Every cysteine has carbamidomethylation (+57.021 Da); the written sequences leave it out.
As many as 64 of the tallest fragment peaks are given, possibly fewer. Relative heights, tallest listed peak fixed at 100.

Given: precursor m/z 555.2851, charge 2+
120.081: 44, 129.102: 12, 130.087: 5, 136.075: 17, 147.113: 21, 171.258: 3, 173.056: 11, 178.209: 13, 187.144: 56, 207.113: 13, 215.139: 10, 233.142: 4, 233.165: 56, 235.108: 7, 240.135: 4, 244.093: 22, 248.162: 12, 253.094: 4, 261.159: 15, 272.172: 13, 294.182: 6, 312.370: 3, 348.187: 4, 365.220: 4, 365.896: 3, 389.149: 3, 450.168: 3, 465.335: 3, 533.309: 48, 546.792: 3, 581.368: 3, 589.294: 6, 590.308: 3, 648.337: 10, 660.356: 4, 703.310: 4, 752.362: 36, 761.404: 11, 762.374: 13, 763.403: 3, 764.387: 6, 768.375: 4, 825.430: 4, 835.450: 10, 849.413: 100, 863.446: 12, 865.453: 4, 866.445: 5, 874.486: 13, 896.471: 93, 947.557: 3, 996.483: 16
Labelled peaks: 849.413 [y8+], 233.165 [a2+], 533.309 [y5+], 120.081 [immonium F], 147.113 [y1+], 996.483 [y9+], 261.159 [b2+], 762.374 [y7+], 207.113 [int FS-CO], 129.102 [y1-H2O+], 648.337 [y6+], 235.108 [int FS], 294.182 [y2+], 130.087 [y1-NH3+], 365.220 [y3+], 240.135 [int PAA]
Peptide call: LFSNDPAAFK
Assignment confidence: 99%
Mods: none | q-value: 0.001

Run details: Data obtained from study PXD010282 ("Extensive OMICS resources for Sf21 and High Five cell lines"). Species in the dataset: Spodoptera frugiperda and Trichoplusia ni. The sample: strain: High Five; material: cells; extract: tryptic peptides, high pH reversed-phase prefractionated; method: MaxQuant Andromeda peak list, HCD FTMS. Proteolytic enzyme: trypsin. Note that fragments of known charge are reported as if singly charged.